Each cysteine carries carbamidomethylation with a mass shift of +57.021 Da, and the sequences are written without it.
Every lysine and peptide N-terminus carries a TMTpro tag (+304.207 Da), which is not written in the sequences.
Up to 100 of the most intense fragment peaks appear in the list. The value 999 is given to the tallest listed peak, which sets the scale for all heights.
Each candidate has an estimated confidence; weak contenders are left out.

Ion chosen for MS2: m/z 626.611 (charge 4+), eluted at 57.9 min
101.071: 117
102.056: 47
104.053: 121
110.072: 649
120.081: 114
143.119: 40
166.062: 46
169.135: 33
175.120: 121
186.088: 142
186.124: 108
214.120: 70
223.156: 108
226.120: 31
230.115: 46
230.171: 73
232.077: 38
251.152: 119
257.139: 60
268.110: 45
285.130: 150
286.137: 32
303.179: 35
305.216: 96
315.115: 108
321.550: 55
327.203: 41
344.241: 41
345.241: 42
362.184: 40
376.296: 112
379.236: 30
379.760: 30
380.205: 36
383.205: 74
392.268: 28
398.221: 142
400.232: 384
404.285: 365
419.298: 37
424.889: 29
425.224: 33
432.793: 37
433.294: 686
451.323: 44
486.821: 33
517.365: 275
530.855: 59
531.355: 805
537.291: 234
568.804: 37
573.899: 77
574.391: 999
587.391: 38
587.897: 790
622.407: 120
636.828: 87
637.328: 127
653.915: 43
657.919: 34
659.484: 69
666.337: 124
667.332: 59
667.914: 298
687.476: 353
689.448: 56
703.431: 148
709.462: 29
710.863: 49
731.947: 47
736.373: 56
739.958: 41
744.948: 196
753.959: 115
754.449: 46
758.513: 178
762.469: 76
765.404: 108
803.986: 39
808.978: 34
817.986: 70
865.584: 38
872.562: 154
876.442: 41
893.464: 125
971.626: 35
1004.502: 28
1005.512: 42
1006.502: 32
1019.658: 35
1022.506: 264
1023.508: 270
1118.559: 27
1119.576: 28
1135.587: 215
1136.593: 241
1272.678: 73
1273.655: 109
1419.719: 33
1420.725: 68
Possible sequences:
- VLGIANVLFHLEQVEHPQR 0.99
Calculated monoisotopic mass: 2502.4032 Da; Bonds covered: 18 of 18; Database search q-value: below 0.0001; Residues whose order the peaks leave open: none
Assignments: 101.071 -> immonium Q; 102.056 -> immonium E; 110.072 -> immonium H; 120.081 -> immonium F; 175.120 -> y1; 303.179 -> y2; 305.216 -> tag ion; 327.203 -> internal NVL; 383.205 -> y6^2+; 398.221 -> internal LFH; 400.232 -> y3; 404.285 -> b1; 424.889 -> y10^3+; 425.224 -> y10^3+ isotope; 517.365 -> b2; 537.291 -> y4; 574.391 -> b3; 636.828 -> y10^2+; 637.328 -> y10^2+ isotope; 659.484 -> a4; 666.337 -> y5; 687.476 -> b4; 758.513 -> b5; 765.404 -> y6; 872.562 -> b6; 876.442 -> y7-17; 893.464 -> y7; 971.626 -> b7; 1004.502 -> y8-18; 1022.506 -> y8; 1023.508 -> y8 isotope; 1118.559 -> y9-17; 1135.587 -> y9; 1136.593 -> y9 isotope; 1419.719 -> y11

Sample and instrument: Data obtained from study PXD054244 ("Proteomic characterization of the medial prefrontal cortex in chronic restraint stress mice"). Sample origin: Mus musculus. Recorded for this sample: material: medial prefrontal cortex. Proteins were subjected to digestion with trypsin. Which instrument? Orbitrap Fusion Lumos.